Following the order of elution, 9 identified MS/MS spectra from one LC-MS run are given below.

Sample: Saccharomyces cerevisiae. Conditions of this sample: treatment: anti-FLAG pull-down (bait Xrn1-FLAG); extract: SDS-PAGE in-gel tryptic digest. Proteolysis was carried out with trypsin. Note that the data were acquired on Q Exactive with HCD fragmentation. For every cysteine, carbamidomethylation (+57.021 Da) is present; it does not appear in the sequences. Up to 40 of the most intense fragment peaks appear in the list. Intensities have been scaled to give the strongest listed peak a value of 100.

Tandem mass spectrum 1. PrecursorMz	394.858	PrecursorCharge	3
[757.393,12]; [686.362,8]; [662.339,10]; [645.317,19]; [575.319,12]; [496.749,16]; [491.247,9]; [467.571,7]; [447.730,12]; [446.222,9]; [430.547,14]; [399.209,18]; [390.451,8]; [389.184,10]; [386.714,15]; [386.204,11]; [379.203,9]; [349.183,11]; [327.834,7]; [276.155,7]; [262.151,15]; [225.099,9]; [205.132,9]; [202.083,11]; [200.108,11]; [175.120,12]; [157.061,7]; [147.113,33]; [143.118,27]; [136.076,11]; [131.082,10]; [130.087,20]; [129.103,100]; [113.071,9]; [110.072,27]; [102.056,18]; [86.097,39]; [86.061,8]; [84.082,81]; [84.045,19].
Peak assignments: 175.120 is y1; 262.151 is y2; 399.209 is y3; 200.108 is y3(2+); 686.362 is y6; 757.393 is y7; 379.203 is y7(2+); 447.730 is y8(2+); 491.247 is y9(2+); 327.834 is y9(3+); 202.083 is b2; 389.184 is prec-NH3(3+); 86.097 is immonium L/I; 110.072 is immonium H
Assignment: SNSHASSLHSR (prob. 0.99)
Elemental formula: C46H75N19O18; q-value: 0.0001; Precursor neutral mass: 1181.552 Da; Residues the ladder does not order: S1-N2, S6-L8

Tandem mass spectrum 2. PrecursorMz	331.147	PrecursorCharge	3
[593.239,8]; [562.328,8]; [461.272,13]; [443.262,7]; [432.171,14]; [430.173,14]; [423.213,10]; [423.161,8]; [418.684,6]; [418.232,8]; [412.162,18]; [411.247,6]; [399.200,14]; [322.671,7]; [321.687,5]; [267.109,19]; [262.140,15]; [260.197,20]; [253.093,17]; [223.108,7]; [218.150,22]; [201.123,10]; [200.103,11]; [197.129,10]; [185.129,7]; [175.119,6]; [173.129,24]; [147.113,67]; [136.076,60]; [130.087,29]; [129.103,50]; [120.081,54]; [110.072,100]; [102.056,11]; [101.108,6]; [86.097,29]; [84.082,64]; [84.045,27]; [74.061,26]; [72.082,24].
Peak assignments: 147.113 is y1; 74.061 is y1(2+); 262.140 is y2; 399.200 is y3; 200.103 is y3(2+); 267.109 is b2; 430.173 is b3; 593.239 is b4; 423.161 is b6(2+); 129.103 is y1-H2O; 130.087 is y1-NH3; 418.684 is y6-H2O(2+); 412.162 is b3-H2O; 253.093 is int HD; 84.045 is immonium E-H2O; 84.082 is immonium K-NH3; 101.108 is immonium K; 102.056 is immonium E; 110.072 is immonium H; 136.076 is immonium Y
Assignment: HEYYHDK (prob. 0.99)
Elemental formula: C45H58N12O14; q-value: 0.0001; Precursor neutral mass: 990.419 Da; Residues the ladder does not order: H1-E2

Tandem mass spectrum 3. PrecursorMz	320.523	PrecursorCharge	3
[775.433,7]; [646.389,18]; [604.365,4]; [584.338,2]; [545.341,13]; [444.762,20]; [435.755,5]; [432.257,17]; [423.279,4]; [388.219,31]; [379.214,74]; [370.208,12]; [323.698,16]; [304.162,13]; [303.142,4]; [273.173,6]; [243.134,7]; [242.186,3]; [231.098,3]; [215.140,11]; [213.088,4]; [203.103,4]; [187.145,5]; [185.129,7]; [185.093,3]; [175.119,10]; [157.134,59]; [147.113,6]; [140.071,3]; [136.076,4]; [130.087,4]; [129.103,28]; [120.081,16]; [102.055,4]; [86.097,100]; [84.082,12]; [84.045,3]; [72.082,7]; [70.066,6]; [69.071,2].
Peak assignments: 175.119 is y1; 304.162 is y2; 432.257 is y3; 545.341 is y4; 273.173 is y4(2+); 646.389 is y5; 323.698 is y5(2+); 775.433 is y6; 388.219 is y6(2+); 444.762 is y7(2+); 185.129 is b2; 379.214 is y6-H2O(2+); 435.755 is y7-H2O(2+); 157.134 is a2; 187.145 is int TL-CO; 203.103 is int ET-CO; 213.088 is int ET-H2O; 215.140 is int TL; 231.098 is int ET; 242.186 is int LK; 243.134 is int IE; 84.045 is immonium E-H2O; 84.082 is immonium K-NH3; 86.097 is immonium L/I; 102.055 is immonium E
Assignment: AIETLKER (prob. 0.99)
Elemental formula: C41H74N12O14; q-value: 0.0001; Precursor neutral mass: 958.547 Da; Residues the ladder does not order: none

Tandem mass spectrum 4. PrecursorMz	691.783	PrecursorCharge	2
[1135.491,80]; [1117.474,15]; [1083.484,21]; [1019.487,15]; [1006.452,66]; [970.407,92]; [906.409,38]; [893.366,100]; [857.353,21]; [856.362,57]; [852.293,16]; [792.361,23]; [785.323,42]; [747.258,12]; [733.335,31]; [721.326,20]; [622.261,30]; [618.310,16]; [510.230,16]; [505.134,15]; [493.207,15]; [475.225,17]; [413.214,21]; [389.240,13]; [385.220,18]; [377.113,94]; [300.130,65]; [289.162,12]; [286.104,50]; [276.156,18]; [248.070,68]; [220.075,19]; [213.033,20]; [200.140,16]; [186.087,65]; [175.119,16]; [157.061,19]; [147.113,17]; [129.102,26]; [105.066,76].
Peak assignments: 147.113 is y1; 276.156 is y2; 389.240 is y3; 618.310 is y5; 733.335 is y6; 893.366 is y7; 1006.452 is y8; 1135.491 is y9; 248.070 is b2; 377.113 is b3; 129.102 is y1-H2O; 1117.474 is y9-H2O; 220.075 is a2; 505.134 is int CDND
Assignment: SCEICDNDIEK (prob. 0.99)
Elemental formula: C53H87N15O24S2; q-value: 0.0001; Precursor neutral mass: 1381.551 Da; Residues the ladder does not order: S1-C2, N7-D8

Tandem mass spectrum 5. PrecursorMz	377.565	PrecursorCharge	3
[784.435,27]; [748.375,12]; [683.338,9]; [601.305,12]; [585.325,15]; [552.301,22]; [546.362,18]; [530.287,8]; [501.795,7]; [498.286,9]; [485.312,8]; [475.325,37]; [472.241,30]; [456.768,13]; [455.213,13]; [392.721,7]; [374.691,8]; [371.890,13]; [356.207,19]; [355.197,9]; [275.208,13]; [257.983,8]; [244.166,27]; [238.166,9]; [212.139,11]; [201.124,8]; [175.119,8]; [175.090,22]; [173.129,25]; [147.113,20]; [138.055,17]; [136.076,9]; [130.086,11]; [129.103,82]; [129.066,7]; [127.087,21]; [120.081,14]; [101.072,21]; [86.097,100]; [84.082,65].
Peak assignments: 147.113 is y1; 275.208 is y2; 475.325 is y4; 238.166 is y4(2+); 546.362 is y5; 501.795 is y9(2+); 472.241 is b4; 585.325 is b5; 129.103 is y1-H2O; 130.086 is y1-NH3; 455.213 is b4-NH3; 371.890 is prec-NH3(3+); 84.082 is immonium K-NH3; 86.097 is immonium L/I
Assignment: KLDDLASLKK (prob. 0.99)
Elemental formula: C50H91N13O16; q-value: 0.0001; Precursor neutral mass: 1129.673 Da; Residues the ladder does not order: L2-D4, S7-L8

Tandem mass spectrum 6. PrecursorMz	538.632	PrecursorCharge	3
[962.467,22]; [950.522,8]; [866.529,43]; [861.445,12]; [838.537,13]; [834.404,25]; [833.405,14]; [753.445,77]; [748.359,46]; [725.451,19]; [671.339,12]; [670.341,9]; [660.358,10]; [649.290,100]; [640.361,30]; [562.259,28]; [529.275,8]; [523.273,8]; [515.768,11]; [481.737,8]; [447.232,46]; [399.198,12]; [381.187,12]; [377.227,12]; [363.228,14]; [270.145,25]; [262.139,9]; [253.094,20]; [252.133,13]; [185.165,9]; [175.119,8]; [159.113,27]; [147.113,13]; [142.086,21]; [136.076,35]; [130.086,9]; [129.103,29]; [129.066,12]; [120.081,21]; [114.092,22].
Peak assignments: 175.119 is y1; 447.232 is y4; 562.259 is y5; 649.290 is y6; 748.359 is y7; 861.445 is y8; 640.361 is b5; 753.445 is b6; 377.227 is b6(2+); 866.529 is b7; 725.451 is a6; 838.537 is a7
Assignment: ICRPLIIVSDGQSR (prob. 0.99)
Elemental formula: C68H120N22O21S; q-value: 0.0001; Precursor neutral mass: 1612.874 Da; Residues the ladder does not order: I1-L5, G11-S13

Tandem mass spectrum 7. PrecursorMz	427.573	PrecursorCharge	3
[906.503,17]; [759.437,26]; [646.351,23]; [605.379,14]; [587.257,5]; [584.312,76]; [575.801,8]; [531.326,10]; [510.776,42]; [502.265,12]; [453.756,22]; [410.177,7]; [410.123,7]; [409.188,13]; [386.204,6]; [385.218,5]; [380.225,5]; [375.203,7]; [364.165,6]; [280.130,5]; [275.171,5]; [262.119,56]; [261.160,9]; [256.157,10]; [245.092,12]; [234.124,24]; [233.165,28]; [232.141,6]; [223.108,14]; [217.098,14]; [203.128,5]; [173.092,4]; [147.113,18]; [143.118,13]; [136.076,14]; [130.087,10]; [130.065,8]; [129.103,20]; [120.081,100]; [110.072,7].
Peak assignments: 147.113 is y1; 275.171 is y2; 531.326 is y4; 646.351 is y5; 759.437 is y6; 380.225 is y6(2+); 906.503 is y7; 453.756 is y7(2+); 510.776 is y8(2+); 584.312 is y9(2+); 261.160 is b2; 375.203 is b3; 129.103 is y1-H2O; 130.087 is y1-NH3; 385.218 is y3-H2O; 386.204 is y3-NH3; 502.265 is y8-NH3(2+); 575.801 is y9-NH3(2+); 233.165 is a2; 234.124 is int FN-CO; 262.119 is int FN; 409.188 is int FNF; 120.081 is immonium F
Assignment: IFNFLDKQQK (prob. 0.99)
Elemental formula: C60H93N15O16; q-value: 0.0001; Precursor neutral mass: 1279.697 Da; Residues the ladder does not order: K7-Q8

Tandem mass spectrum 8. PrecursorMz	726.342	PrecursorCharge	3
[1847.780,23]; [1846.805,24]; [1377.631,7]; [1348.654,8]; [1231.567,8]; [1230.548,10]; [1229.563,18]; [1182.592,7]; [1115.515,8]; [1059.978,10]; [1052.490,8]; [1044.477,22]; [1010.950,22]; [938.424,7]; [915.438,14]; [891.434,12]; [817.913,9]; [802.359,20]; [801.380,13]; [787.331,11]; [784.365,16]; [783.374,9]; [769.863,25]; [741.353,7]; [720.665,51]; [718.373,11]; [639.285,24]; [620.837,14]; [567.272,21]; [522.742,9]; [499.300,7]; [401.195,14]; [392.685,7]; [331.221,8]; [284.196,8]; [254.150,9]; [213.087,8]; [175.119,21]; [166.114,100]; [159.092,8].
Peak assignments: 175.119 is y1; 331.221 is y2; 166.114 is y2(2+); 801.380 is y6; 401.195 is y6(2+); 567.272 is y9(2+); 769.863 is y12(2+); 1010.950 is y16(2+); 639.285 is b5; 802.359 is b6; 915.438 is b7; 1044.477 is b8; 522.742 is b8(2+); 1115.515 is b9; 1229.563 is b10; 1846.805 is b15; 783.374 is y6-H2O; 784.365 is y6-NH3; 392.685 is y6-NH3(2+); 720.665 is prec-NH3(3+)
Assignment: RFGYDYIEANFPEEDRR (prob. 0.99)
Elemental formula: C97H137N27O31; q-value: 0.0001; Precursor neutral mass: 2176.004 Da; Residues the ladder does not order: F2-D5, P12-D15

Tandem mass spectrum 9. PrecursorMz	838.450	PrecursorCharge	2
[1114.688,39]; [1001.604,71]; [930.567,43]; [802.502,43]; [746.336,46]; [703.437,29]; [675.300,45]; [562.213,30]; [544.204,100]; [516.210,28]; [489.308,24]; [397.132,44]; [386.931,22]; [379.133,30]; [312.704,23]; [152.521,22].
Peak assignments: 489.308 is y4; 703.437 is y6; 802.502 is y7; 930.567 is y8; 1001.604 is y9; 1114.688 is y10; 562.213 is b5; 675.300 is b6; 746.336 is b7; 397.132 is b4-H2O; 544.204 is b5-H2O
Assignment: (pyro)-QSESFLAQVLTTIQK (prob. 0.90)
Elemental formula: C75H122N18O25; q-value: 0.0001; Precursor neutral mass: 1674.885 Da; Residues the ladder does not order: Q1-F5, L10-T11, T12-K15